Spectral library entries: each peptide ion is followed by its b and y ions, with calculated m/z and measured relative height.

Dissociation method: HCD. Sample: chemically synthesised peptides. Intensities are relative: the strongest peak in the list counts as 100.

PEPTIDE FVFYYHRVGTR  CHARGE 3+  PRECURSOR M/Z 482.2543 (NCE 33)
175.119  5 = y1+
247.144  8 = b2+
333.188  2 = y3+
363.212  4 = y6++
432.257  3 = y4+
444.744  11 = y7++
526.275  21 = y8++
599.809  100 = y9++
649.344  17 = y10++

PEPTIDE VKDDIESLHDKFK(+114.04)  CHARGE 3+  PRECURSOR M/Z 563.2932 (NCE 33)
228.171  15 = b2+
261.156  26 = y1+
343.198  5 = b3+
394.706  27 = y5++
408.224  17 = y2+
494.764  14 = y7++
536.319  15 = y3+
559.285  14 = y8++
615.828  22 = y9++
651.346  26 = y4+
673.341  21 = y10++
714.362  4 = b12++
730.854  100 = y11++
788.405  48 = y5+
794.902  39 = y12++
901.489  12 = y6+
988.521  25 = y7+
1117.564  16 = y8+

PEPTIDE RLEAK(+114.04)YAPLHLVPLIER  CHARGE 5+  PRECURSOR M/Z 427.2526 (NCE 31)
175.119  35 = y1+
209.126  4 = y3++
270.192  1 = b2+
304.162  81 = y2+
314.195  4 = y5++
356.709  10 = b5++
399.235  9 = b3+
417.246  100 = y3+
431.907  24 = b10+++
438.240  6 = b6++
469.602  18 = b11+++
470.272  11 = b4+
473.759  8 = b7++
488.801  2 = y8++
502.624  7 = b12+++
522.285  5 = b8++
530.330  10 = y4+
534.975  2 = b13+++
578.827  8 = b9++
647.357  53 = b10++
703.899  40 = b11++
712.410  7 = b5+
726.451  2 = y6+
753.433  27 = b12++
839.535  1 = y7+
875.473  2 = b6+
946.510  3 = b7+
1156.647  2 = b9+

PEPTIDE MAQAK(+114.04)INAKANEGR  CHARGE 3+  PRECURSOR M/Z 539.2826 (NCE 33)
175.119  4 = y1+
203.085  25 = b2+
232.140  19 = y2+
331.143  14 = b3+
337.683  5 = y6++
361.183  4 = y3+
373.201  4 = y7++
402.181  3 = b4+
430.223  12 = y8++
475.226  16 = y4+
486.765  18 = y9++
546.263  44 = y5+
607.834  47 = y10++
628.332  1 = b11++
643.352  100 = y11++
674.358  19 = y6+
707.381  33 = y12++
742.900  55 = y13++
745.395  17 = y7+
757.403  2 = b6+
859.438  35 = y8+
972.522  24 = y9+
1214.660  2 = y10+
1285.697  2 = y11+

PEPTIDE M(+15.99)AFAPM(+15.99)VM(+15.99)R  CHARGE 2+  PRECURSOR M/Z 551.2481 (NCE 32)
175.119  7 = y1+
219.080  83 = b2+
322.154  3 = y2+
333.159  39 = y5++
366.148  87 = b3+
368.678  6 = y6++
421.223  4 = y3+
437.185  8 = b4+
442.212  1 = y7++
568.258  4 = y4+
665.311  100 = y5+
736.348  53 = y6+
883.416  44 = y7+
954.454  9 = y8+

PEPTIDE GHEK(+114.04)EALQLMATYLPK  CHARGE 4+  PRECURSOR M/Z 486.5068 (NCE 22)
147.113  6 = y1+
244.166  24 = y2+
260.660  5 = y4++
311.184  9 = y5++
336.502  8 = b8+++
346.703  4 = y6++
348.159  3 = b5++
357.250  12 = y3+
383.678  6 = b6++
412.223  5 = y7++
440.220  15 = b7++
504.249  59 = b8++
520.313  29 = y4+
560.791  100 = b9++
621.361  33 = y5+
626.311  19 = b10++
661.830  19 = b11++
692.398  88 = y6+
712.354  9 = b12++
823.438  19 = y7+
879.432  4 = b7+
1007.490  4 = b8+

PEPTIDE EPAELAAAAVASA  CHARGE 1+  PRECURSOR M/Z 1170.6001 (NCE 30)
298.140  75 = b3+
427.182  21 = b4+
540.266  34 = b5+
611.304  66 = b6+
682.341  76 = b7+
753.378  100 = b8+
824.415  94 = b9+
923.483  24 = b10+
994.520  24 = b11+

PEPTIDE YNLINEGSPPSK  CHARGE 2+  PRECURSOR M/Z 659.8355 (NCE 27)
147.113  3 = y1+
234.145  2 = y2+
278.114  94 = b2+
331.198  8 = y3+
391.198  56 = b3+
428.250  69 = y4+
504.282  5 = b4+
515.282  6 = y5+
521.282  4 = y10++
572.304  25 = y6+
578.304  2 = y11++
618.325  1 = b5+
701.346  15 = y7+
747.367  2 = b6+
815.389  100 = y8+
891.421  3 = b8+
928.473  59 = y9+
1041.557  46 = y10+
1155.600  6 = y11+

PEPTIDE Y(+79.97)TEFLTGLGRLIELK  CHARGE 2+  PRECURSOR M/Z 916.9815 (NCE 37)
147.113  26 = y1+
260.197  31 = y2+
345.085  66 = b2+
389.239  11 = y3+
474.127  28 = b3+
499.821  1 = y9++
502.324  5 = y4+
550.345  4 = y10++
606.887  5 = y11++
609.781  1 = b10++
615.408  3 = y5+
621.196  11 = b4+
680.422  8 = y12++
734.280  3 = b5+
744.943  5 = y13++
771.509  3 = y6+
795.467  4 = y14++
828.530  30 = y7+
835.327  2 = b6+
892.349  1 = b7+
941.614  10 = y8+
998.636  64 = y9+
1099.683  100 = y10+
1212.767  46 = y11+
1218.555  7 = b10+
1331.640  6 = b11+
1359.836  20 = y12+
1444.724  7 = b12+
1488.878  7 = y13+
1573.766  9 = b13+
1686.850  1 = b14+

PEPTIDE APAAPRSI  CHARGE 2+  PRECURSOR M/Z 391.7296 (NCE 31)
169.097  28 = b2+
236.648  2 = y4++
240.134  13 = b3+
311.171  2 = b4+
356.211  38 = y7++
472.288  35 = y4+
543.325  43 = y5+
614.362  100 = y6+
711.415  15 = y7+

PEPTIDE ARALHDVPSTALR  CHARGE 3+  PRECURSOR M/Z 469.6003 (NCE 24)
175.119  1 = y1+
275.166  7 = b5++
322.690  48 = y6++
332.680  100 = b6++
359.240  1 = y3+
372.224  2 = y7++
382.214  54 = b7++
412.267  2 = b4+
430.741  2 = b8++
460.288  4 = y4+
498.267  1 = y9++
547.320  10 = y5+
549.326  3 = b5+
644.373  85 = y6+
664.353  18 = b6+
743.441  4 = y7+
763.421  19 = b7+
858.468  3 = y8+

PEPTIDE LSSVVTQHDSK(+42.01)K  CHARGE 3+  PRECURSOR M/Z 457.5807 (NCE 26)
147.113  9 = y1+
159.113  11 = y2++
201.123  24 = b2+
317.218  3 = y2+
328.672  2 = y5++
387.224  2 = b4+
392.701  2 = y6++
404.250  7 = y3+
443.225  24 = y7++
484.246  3 = b9++
492.759  57 = y8++
519.277  8 = y4+
542.293  21 = y9++
585.809  92 = y10++
629.325  100 = y11++
656.336  19 = y5+
784.395  9 = y6+
885.442  31 = y7+
984.511  16 = y8+

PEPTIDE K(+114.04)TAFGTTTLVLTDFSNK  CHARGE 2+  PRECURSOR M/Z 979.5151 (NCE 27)
147.113  4 = y1+
261.156  19 = y2+
344.193  52 = b2+
348.188  27 = y3+
415.230  59 = b3+
495.256  38 = y4+
518.277  9 = b9++
562.298  60 = b4+
610.283  36 = y5+
619.320  22 = b5+
711.331  60 = y6+
720.367  24 = b6+
732.391  6 = b13++
821.415  15 = b7+
824.415  85 = y7+
923.483  73 = y8+
1035.547  23 = b9+
1036.567  34 = y9+
1134.615  35 = b10+
1137.615  38 = y10+
1238.663  39 = y11+
1247.699  21 = b11+
1339.710  31 = y12+
1348.747  10 = b12+
1396.732  100 = y13+
1543.800  51 = y14+
1614.837  49 = y15+
1715.885  14 = y16+

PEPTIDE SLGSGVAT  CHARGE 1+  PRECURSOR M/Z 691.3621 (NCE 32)
191.103  48 = y2+
201.123  73 = b2+
258.145  50 = b3+
345.177  30 = b4+
402.198  82 = b5+
491.246  23 = y6+
501.267  100 = b6+
572.304  23 = b7+